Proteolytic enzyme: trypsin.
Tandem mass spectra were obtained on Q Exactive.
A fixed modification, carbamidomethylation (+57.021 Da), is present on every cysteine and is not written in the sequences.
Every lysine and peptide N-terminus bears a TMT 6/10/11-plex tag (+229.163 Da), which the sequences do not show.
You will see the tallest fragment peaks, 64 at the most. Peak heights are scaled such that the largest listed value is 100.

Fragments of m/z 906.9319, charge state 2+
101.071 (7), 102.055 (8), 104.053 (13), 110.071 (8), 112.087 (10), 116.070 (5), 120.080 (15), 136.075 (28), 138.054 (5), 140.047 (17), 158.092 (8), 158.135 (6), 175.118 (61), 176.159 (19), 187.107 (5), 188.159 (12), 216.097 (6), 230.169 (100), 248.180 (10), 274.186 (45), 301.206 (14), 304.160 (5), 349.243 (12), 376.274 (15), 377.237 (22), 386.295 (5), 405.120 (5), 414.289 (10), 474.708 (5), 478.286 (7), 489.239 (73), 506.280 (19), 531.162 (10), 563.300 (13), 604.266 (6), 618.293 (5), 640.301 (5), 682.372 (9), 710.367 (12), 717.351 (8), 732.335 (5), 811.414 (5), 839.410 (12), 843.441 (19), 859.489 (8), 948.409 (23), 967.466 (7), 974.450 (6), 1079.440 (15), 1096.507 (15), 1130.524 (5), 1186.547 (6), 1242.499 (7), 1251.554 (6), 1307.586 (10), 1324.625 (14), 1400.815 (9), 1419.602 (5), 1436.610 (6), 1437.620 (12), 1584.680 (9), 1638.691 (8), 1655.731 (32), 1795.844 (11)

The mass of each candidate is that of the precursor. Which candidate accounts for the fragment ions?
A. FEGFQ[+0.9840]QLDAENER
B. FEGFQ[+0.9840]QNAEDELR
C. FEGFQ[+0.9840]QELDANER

(C)
The b and y ion matches total 12 for A, 10 for B and 16 for C.

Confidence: 0.99
Peak assignments:
101.071,imm. Q
102.055,imm. E
112.087,imm. R-NH3
120.080,imm. F
158.092,y(1)-NH3
175.118,y(1)
230.169,intact tag
304.160,y(2)
349.243,a(1)
377.237,b(1)
478.286,a(2)
489.239,y(4)
506.280,b(2)
563.300,b(3)
604.266,y(5)
682.372,a(4)
710.367,b(4)
717.351,y(6)
811.414,a(5)
839.410,b(5)
967.466,b(6)
974.450,y(8)
1096.507,b(7)
1307.586,y(11)
1324.625,b(9)
1419.602,y(12)-NH3
1436.610,y(12)